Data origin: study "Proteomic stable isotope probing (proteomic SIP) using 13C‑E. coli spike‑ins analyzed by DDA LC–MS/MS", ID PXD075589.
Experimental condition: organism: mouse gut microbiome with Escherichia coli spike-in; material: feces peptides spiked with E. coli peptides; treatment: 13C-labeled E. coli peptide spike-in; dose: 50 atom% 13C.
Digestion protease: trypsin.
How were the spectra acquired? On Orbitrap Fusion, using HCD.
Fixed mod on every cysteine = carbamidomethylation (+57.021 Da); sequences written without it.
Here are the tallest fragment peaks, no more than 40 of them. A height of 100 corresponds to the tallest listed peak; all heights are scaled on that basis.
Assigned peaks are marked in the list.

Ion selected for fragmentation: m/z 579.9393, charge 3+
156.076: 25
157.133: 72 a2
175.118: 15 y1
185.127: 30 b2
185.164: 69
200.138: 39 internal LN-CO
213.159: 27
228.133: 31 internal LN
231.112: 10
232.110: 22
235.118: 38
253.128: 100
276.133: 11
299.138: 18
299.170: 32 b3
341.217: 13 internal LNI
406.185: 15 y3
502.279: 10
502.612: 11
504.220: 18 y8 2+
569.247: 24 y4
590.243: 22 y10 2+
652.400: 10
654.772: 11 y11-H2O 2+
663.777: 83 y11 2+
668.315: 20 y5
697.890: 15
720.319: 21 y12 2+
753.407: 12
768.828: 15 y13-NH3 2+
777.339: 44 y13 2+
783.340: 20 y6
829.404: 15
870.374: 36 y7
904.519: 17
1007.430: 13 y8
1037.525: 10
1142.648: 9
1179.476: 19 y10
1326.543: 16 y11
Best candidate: ALNIFGDHSDVYACR, very high
Elemental formula: C75H112N22O24S | Calculated mass: 1736.7941 Da | Precursor mass error: +1.2 ppm | Bond coverage: 11 of 14 | Cleavage: one end was not made by the enzyme | Residues whose order the peaks leave open: A1-L2, G6-D7, A13-C14